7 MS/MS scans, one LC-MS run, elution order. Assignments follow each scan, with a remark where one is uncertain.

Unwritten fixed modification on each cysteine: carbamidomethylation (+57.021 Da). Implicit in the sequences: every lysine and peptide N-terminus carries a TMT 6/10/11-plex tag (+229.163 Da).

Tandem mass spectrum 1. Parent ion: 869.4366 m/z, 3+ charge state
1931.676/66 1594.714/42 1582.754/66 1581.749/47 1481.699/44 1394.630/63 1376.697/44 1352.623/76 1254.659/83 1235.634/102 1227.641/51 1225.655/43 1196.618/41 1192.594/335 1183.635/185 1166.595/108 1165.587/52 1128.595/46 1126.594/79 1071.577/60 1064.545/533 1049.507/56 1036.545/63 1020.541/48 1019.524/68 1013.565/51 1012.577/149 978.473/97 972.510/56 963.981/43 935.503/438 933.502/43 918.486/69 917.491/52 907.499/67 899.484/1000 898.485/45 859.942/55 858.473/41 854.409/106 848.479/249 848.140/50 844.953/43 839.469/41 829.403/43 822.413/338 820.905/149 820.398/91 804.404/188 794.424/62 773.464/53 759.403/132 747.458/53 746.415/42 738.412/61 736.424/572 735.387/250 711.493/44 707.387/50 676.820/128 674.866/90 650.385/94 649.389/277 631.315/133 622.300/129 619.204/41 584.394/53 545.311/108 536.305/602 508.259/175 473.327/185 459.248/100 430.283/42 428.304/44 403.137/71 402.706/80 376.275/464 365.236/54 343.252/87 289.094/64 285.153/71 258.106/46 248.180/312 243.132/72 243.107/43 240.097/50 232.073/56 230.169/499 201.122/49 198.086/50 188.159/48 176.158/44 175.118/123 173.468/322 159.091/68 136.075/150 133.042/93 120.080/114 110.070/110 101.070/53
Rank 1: YN[Deamidated]NLSLEQCAGNIYSLCK
Assignment confidence: 95%
Formula: C107[13C]8H182N26[15N]2O36S2
Precursor error: -1.6 ppm
Share of listed intensity explained: 61%
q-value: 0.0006
Precursor neutral mass: 2605.288 Da
Assignments: imm Q = 101.070; imm C(cam) = 133.042; imm Y = 136.075; internal LS = 201.122; intact tag = 230.169; internal CA = 232.073; internal EQ-H2O = 240.097; internal AGN = 243.107; internal LE = 243.132; internal EQ = 258.106; internal GNI = 285.153; internal QC = 289.094; a1 = 365.236; y1 = 376.275; internal CAGN = 403.137; b2 = 508.259; y2 = 536.305; b3 = 622.300; y3 = 649.389; a4 = 707.387; b4 = 735.387; y4 = 736.424; a5 = 794.424; b5-H2O = 804.404; b5 = 822.413; y5 = 899.484; b6-H2O = 917.491; b6-NH3 = 918.486; b6 = 935.503; y6 = 1012.577; a7 = 1036.545; b7 = 1064.545; y7 = 1126.594; y8-NH3 = 1166.595; y8 = 1183.635; b8 = 1192.594; y9 = 1254.659; b9 = 1352.623; b12 = 1594.714

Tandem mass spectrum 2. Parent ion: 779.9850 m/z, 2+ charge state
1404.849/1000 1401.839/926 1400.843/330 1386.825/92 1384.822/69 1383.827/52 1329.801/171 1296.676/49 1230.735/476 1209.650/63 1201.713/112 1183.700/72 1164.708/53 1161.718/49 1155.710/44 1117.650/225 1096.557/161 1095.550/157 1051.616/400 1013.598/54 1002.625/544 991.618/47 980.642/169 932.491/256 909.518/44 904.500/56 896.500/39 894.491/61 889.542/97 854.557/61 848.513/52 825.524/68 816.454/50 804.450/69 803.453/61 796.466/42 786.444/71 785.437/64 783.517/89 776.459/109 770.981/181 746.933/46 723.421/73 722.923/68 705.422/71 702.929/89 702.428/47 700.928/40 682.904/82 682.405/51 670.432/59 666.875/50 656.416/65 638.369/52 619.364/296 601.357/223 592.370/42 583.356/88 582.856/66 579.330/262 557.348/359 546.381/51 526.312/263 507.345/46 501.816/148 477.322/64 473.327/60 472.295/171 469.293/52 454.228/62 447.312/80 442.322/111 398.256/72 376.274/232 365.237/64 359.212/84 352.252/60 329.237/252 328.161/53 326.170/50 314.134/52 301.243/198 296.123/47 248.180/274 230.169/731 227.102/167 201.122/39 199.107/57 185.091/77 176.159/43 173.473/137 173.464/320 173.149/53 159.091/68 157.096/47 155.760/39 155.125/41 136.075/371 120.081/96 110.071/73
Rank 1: unknown
Precursor neutral mass: 1557.955 Da

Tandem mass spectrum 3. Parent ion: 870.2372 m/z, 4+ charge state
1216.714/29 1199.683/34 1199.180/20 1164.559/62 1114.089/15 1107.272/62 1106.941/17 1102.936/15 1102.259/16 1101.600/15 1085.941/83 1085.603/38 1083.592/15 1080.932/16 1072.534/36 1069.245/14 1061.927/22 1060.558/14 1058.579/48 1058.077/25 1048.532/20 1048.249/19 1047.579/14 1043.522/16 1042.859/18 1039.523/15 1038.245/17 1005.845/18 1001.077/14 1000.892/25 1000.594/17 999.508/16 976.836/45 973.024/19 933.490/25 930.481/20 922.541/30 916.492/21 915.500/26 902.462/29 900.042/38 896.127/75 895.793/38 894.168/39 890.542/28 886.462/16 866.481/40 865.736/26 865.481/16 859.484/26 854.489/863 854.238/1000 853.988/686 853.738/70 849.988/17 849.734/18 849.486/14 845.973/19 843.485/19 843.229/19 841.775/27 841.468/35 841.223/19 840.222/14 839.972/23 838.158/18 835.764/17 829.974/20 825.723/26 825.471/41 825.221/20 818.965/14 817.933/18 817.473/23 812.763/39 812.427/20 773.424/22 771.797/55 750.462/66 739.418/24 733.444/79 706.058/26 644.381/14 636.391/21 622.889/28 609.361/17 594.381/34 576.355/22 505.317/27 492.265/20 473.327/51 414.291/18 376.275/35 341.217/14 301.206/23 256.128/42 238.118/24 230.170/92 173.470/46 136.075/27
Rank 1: ALTEEEFDTLVRPELM[Oxidation]IGPKPYKP picked at isotope +1
Assignment confidence: 90%
Formula: C151[13C]12H261N32[15N]3O45S
Share of listed intensity explained: 62%
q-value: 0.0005
Precursor neutral mass: 3476.920 Da (M+1 peak)
Assignments: imm Y = 136.075; intact tag = 230.170; b1 = 301.206; b2 = 414.291; y2 = 473.327; y6 2+ = 594.381; y7 2+ = 622.889; y3 = 636.391; b4 = 644.381; y4 = 733.444; y16 3+ = 771.797; b5 = 773.424; prec-CH4SO 4+ = 853.988; prec-CH4SO 4+ isotope = 854.238; prec-CH4SO 4+ 2nd isotope = 854.489; prec-H2O 4+ = 865.481; prec-NH3 4+ = 865.736; y12-CH4SO 2+ = 890.542; b6 = 902.462; b20 3+ = 915.500; y12 2+ = 922.541; b14 2+ = 930.481; y13 2+ = 1000.594; b8 = 1164.559

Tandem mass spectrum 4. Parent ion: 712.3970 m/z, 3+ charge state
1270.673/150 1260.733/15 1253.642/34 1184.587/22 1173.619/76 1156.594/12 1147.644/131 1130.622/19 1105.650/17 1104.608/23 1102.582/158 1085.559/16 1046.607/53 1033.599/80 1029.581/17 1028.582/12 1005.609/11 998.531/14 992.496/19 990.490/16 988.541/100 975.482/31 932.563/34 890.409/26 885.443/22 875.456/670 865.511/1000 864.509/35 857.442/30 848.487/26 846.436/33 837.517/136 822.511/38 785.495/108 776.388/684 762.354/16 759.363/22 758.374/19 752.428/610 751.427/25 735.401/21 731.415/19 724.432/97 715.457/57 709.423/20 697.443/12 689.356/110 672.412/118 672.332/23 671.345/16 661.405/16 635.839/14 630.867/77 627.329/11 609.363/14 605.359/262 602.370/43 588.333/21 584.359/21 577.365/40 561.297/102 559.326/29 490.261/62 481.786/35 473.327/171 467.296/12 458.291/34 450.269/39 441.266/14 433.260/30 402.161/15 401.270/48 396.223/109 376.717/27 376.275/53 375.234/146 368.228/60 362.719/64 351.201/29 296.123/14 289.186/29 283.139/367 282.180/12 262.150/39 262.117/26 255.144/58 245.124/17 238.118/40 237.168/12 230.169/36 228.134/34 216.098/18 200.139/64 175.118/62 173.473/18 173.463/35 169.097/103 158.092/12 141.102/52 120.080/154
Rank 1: SELLIFNIEDEEPK picked at isotope +1
Assignment confidence: 90%
Formula: C91[13C]8H158N18[15N]2O31
Share of listed intensity explained: 12%
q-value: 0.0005
Precursor neutral mass: 2134.169 Da (M+1 peak)
Assignments: imm F = 120.080; intact tag = 230.169; y2 2+ = 237.168; y1 = 376.275; y2 = 473.327; b3 = 559.326; y3-H2O = 584.359; y3 = 602.370; b4 = 672.412; y4 = 731.415; b5 = 785.495; y5 = 846.436; b6 = 932.563; y6 = 975.482; b7-NH3 = 1029.581; b7 = 1046.607; y8-H2O = 1184.587

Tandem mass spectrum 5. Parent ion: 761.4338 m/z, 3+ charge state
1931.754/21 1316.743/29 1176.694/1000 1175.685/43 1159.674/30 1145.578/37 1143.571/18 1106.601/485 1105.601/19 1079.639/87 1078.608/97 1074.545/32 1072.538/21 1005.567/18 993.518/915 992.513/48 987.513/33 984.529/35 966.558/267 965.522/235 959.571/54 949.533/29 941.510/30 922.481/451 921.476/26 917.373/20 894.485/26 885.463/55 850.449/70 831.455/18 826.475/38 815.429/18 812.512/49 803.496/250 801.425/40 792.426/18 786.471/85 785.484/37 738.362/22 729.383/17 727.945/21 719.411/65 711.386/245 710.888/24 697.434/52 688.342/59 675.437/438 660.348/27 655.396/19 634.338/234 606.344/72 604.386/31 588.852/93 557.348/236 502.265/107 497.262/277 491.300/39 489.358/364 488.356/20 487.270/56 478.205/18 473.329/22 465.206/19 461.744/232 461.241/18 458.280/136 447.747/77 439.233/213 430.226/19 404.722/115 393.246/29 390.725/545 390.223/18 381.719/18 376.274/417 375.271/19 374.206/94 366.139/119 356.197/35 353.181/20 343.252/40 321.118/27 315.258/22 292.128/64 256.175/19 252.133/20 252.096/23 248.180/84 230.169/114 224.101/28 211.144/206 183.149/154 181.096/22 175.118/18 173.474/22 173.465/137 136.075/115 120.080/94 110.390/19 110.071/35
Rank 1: IDVN[Ammonia-loss]GPNAIPLYQWLK
Assignment confidence: 70%
Other possibilities: other [30%]
Precursor neutral mass: 2281.280 Da
Assignments: imm Y = 136.075; internal IP-CO = 183.149; internal IP = 211.144; intact tag = 230.169; internal N[Ammonia-loss]GP = 252.096; internal YQ = 292.128; a1 = 315.258; b1 = 343.252; internal N[Ammonia-loss]GPN = 366.139; internal PLY = 374.206; y1 = 376.274; b2 = 458.280; internal YQW = 478.205; y2 = 489.358; internal PLYQ = 502.265; b3 = 557.348; y7 2+ = 588.852; y3 = 675.437; internal PLYQW = 688.342; b5 = 711.386; y4-H2O = 785.484; internal PLYQWL = 801.425; y4 = 803.496; a7 = 894.485; b7 = 922.481; y5-NH3 = 949.533; a8 = 965.522; y5 = 966.558; b8 = 993.518; a9 = 1078.608; y6 = 1079.639; b9 = 1106.601; y7-NH3 = 1159.674; y7 = 1176.694; b11 = 1316.743

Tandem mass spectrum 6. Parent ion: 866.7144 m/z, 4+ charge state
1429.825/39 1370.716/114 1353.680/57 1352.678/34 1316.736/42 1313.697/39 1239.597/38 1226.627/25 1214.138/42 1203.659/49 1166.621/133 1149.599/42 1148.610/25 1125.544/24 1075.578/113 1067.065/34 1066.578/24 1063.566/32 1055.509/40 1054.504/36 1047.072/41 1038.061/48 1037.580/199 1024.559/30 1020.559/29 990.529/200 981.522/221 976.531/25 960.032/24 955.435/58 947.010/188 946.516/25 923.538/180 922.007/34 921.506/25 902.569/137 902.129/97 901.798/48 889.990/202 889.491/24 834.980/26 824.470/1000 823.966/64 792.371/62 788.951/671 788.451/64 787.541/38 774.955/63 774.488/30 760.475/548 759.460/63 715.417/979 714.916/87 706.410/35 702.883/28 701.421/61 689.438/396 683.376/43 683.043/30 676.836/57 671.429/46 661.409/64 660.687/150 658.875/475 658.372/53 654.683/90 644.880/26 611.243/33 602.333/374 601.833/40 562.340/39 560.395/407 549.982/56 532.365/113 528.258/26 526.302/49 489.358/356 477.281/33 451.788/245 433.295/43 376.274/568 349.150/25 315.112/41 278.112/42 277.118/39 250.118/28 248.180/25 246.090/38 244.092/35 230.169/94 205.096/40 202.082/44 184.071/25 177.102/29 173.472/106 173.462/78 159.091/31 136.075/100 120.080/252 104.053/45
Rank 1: KTVN[Deamidated]GEDILFAMNSLGFENYAEALK picked at isotope +1
Assignment confidence: 90%
Formula: C148[13C]12H251N32[15N]3O47S
Share of listed intensity explained: 79%
Precursor neutral mass: 3462.828 Da (M+1 peak)
Assignments: imm M = 104.053; imm F = 120.080; imm Y = 136.075; internal GF-CO = 177.102; internal NS-H2O = 184.071; internal NS = 202.082; internal GF = 205.096; intact tag = 230.169; internal EN = 244.092; internal MN = 246.090; internal NY-CO = 250.118; internal FE = 277.118; internal NY = 278.112; internal NYA = 349.150; y1 = 376.274; b4 2+ = 451.788; y2 = 489.358; y3 = 560.395; b7 2+ = 602.333; b8 2+ = 658.875; y4-H2O = 671.429; y4 = 689.438; b9-H2O 2+ = 706.410; b9 2+ = 715.417; y5 = 760.475; b3 = 787.541; b10 2+ = 788.951; b11 2+ = 824.470; b12 2+ = 889.990; b4 = 902.569; y6 = 923.538; b13 2+ = 947.010; b14-H2O 2+ = 981.522; b14 2+ = 990.529; y7-NH3 = 1020.559; y7 = 1037.580; b15-H2O 2+ = 1038.061; b15 2+ = 1047.072; b16-H2O 2+ = 1066.578; b16-NH3 2+ = 1067.065; b16 2+ = 1075.578; y8-H2O = 1148.610; y8-NH3 = 1149.599; y8 = 1166.621; b7 = 1203.659; y9 = 1313.697; b8 = 1316.736; y10-NH3 = 1353.680; y10 = 1370.716; b9 = 1429.825

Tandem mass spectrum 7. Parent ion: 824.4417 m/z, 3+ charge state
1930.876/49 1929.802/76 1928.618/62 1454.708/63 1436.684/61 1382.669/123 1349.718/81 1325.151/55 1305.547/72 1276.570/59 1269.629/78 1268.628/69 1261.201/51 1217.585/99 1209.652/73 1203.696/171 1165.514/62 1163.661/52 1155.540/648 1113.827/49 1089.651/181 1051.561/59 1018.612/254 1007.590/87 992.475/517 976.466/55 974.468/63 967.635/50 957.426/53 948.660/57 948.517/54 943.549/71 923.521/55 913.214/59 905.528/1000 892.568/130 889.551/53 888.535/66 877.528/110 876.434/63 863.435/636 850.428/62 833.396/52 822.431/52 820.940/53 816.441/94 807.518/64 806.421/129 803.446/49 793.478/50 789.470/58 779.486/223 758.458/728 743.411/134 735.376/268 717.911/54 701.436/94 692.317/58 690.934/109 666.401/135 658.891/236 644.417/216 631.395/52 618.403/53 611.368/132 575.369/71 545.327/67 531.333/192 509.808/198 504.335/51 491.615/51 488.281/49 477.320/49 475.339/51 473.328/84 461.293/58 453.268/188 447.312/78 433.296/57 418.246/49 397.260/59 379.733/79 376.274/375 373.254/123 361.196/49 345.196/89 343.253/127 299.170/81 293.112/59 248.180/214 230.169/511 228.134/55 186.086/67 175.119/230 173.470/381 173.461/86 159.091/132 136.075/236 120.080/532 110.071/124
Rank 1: STIIGGFLANLYEGAGW[Trp->Kynurenin]DVVR
Assignment confidence: 90%
Formula: C110[13C]4H176N27[15N]O33
Precursor error: -1.1 ppm
Share of listed intensity explained: 56%
Precursor neutral mass: 2470.303 Da
Assignments: imm F = 120.080; imm Y = 136.075; imm W = 159.091; y1 = 175.119; internal AN = 186.086; internal NL = 228.134; intact tag = 230.169; internal YE = 293.112; internal LAN = 299.170; y3 = 373.254; b2 = 418.246; y4 = 488.281; b3 = 531.333; b4 = 644.417; b5 = 701.436; y6 = 735.376; b6 = 758.458; y7 = 806.421; y8 = 863.435; a7 = 877.528; b7 = 905.528; y9-H2O = 974.468; y9 = 992.475; b8 = 1018.612; b9 = 1089.651; y10 = 1155.540; b10 = 1203.696; y11 = 1268.628; y11 isotope = 1269.629; y12 = 1382.669; y13-NH3 = 1436.684

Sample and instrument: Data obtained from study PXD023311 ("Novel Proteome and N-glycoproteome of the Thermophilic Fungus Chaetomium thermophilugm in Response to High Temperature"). In terms of species, the sample is from Thermochaetoides thermophila. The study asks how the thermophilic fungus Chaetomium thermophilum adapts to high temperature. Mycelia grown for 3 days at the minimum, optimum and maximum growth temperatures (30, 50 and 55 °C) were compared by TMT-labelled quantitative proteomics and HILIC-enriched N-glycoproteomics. Sample conditions: strain: CGMCC 3.17990; material: mycelium; medium: CCM medium; time: 3 days growth; temperature: 30, 50 and 55 °C mixed in one TMT set; fraction: 7. Proteolytic enzyme: trypsin. For these measurements the instrument was Q Exactive Plus and fragmentation was done by HCD.